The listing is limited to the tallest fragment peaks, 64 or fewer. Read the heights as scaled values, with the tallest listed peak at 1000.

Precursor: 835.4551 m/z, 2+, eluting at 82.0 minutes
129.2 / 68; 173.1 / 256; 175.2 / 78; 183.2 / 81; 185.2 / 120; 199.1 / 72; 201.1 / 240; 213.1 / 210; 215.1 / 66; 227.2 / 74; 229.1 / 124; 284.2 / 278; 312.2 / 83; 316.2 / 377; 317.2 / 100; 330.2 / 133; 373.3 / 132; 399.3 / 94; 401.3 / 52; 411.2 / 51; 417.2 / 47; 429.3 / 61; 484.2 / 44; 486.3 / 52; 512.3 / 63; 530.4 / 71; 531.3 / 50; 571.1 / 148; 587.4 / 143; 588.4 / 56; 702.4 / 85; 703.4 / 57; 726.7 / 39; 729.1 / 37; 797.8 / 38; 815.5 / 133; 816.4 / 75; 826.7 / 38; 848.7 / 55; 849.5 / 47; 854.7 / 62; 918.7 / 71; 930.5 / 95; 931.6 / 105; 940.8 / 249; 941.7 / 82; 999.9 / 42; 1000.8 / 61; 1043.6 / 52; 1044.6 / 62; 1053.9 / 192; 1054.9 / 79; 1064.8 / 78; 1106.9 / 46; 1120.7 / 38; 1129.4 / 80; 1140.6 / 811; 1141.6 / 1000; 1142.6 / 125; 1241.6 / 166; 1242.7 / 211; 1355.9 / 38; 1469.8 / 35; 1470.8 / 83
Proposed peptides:
1. SIDLTPLDIDTLPTR (confidence 99%)
Modifications: none | Intensity explained: 44% | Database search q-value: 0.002 | Protein match: Glutamate receptor ionotropic, delta-2 (Grid2, Q61625) | Position in protein: 899-913 | Taxon: Mus musculus | Precursor neutral mass: 1668.896 Da | Peptide ends: one end was not made by the enzyme | Order not fixed by the main ion series: S1-I2, P13-T14
Fragment annotation: a2 173.1, y1 175.2, b2-H2O 183.2, b2 201.1, b3 316.2, y3 373.3, y7-H2O²⁺ 399.3, a4 401.3, b4-H2O 411.2, b4 429.3, y4 486.3, b5-H2O 512.3, b5 530.4, y10²⁺ 571.1, y5 587.4, y5 iso1 588.4, y6 702.4, y7 815.5, y7 iso1 816.4, prec-H2O²⁺ 826.7, y8 930.5, y9 1043.6, y10 1140.6, y11 1241.6, y13 1469.8

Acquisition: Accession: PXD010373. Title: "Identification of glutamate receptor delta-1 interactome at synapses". The analysed material came from Mus musculus. Conditions of this sample: strain: Swiss; material: brain synaptic membrane fraction; time: postnatal day 15; extract: immunoprecipitation, on-bead tryptic digest. Enzyme used for proteolysis: trypsin. Measured on Orbitrap Fusion Lumos (HCD). Fragment masses are of low resolution, good to about 0.5 m/z.